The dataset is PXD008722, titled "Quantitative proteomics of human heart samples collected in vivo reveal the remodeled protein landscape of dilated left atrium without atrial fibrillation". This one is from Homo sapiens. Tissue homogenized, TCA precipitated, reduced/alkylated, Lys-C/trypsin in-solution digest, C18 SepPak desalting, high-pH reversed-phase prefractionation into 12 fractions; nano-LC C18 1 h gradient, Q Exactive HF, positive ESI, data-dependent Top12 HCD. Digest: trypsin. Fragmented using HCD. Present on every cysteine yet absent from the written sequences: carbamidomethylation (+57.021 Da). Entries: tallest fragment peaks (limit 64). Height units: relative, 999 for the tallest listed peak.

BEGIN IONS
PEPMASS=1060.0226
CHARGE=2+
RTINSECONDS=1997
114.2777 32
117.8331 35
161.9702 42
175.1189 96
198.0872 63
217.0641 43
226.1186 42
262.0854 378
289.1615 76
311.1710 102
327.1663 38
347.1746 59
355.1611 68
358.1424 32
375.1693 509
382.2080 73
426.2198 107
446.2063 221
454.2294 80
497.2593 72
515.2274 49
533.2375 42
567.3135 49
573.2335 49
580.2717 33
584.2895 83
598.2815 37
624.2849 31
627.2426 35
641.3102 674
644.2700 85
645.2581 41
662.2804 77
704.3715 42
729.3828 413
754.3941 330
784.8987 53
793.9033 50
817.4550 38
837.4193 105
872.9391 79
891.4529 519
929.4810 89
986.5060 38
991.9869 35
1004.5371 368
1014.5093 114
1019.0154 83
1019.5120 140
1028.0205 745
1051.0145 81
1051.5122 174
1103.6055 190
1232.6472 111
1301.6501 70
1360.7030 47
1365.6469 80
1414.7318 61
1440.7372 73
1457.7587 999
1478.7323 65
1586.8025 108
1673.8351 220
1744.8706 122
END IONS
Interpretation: M[Oxidation]NLASEPQEVLHIGSAHNR (prob. 99%)
Molecular formula: C88H143N29O30S; Precursor mass error: +1.4 ppm; Backbone bonds with an ion: 18 of 18; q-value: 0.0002; Organism: Homo sapiens; Measured neutral mass: 2118.031 Da
Fragment ions: y1 at 175.1189; b2-CH4SO at 198.0872; internal-PQ at 226.1186; b2 at 262.0854; y2 at 289.1615; b3-CH4SO at 311.1710; a3 at 347.1746; internal-EPQ at 355.1611; b3-NH3 at 358.1424; b3 at 375.1693; b4-CH4SO at 382.2080; y3 at 426.2198; b4 at 446.2063; internal-PQEV at 454.2294; y4 at 497.2593; b5-H2O at 515.2274; b5 at 533.2375; internal-PQEVL at 567.3135; y5 at 584.2895; b6-CH4SO at 598.2815; y6-NH3 at 624.2849; y6 at 641.3102; b6-H2O at 644.2700; b6-NH3 at 645.2581; b6 at 662.2804; internal-PQEVLH at 704.3715; y13++ at 729.3828; y7 at 754.3941; y14-H2O++ at 784.8987; y14++ at 793.9033; y15++ at 837.4193; y16++ at 872.9391; y8 at 891.4529; y17++ at 929.4810; y18++ at 986.5060; y9 at 1004.5371; parent-CH4SO++ at 1028.0205; parent-H2O++ at 1051.0145; parent-NH3++ at 1051.5122; y10 at 1103.6055; y11 at 1232.6472; b12-CH4SO at 1301.6501; y12 at 1360.7030; b12 at 1365.6469; b13-CH4SO at 1414.7318; y13-NH3 at 1440.7372; y13 at 1457.7587; b13 at 1478.7323; y14 at 1586.8025; y15 at 1673.8351; y16 at 1744.8706